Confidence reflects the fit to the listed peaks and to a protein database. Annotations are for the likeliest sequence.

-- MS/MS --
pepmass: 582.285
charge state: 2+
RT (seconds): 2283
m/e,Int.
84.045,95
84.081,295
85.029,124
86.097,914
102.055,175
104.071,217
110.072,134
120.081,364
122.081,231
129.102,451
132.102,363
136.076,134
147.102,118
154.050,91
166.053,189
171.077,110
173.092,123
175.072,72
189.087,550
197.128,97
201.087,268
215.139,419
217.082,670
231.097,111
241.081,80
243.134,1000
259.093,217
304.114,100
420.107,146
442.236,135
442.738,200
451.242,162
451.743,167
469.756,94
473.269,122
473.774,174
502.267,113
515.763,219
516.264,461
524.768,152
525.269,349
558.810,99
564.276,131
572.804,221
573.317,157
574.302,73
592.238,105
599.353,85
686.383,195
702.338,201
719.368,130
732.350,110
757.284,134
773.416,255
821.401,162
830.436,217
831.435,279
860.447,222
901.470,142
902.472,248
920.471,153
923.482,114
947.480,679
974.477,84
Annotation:
y1 +L	132.10
y5	599.35
y6 +S	686.38
y7 +S	773.42
y8 +S	860.45
y9 +S	947.48
b2 +SE	217.08
b3 +S	304.11
a2	189.09
Imm-E-H2O	84.05
Imm-L/I	86.10
Imm-E	102.06
Match: SESSSSDRPVL
Certainty: 90%
PTMs: none; Molecular formula: C46H78N14O21; Intensity explained: 30%; Bond coverage: 6 of 10; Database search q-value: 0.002; Protein: Colorectal mutant cancer protein (MCC, P23508); Residues: 337-347; Protein's organism: Homo sapiens; Precursor neutral mass: 1162.555 Da

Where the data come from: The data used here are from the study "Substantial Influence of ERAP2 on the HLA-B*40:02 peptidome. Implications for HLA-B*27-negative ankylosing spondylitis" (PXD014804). Material from Homo sapiens was analysed. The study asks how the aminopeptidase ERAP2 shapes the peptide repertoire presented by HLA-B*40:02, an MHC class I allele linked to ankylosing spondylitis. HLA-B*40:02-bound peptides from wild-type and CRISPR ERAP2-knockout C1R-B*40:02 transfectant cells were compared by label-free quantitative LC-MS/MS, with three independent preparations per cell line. Sample conditions: strain: HMy2.C1R transfected with HLA-B*40:02; material: B lymphoblastoid cells; extract: HLA class I-bound peptides (W6/32 immunoaffinity, acid elution). The analysis was done without digesting the sample with a protease. MS instrument: Q Exactive | fragmentation: HCD.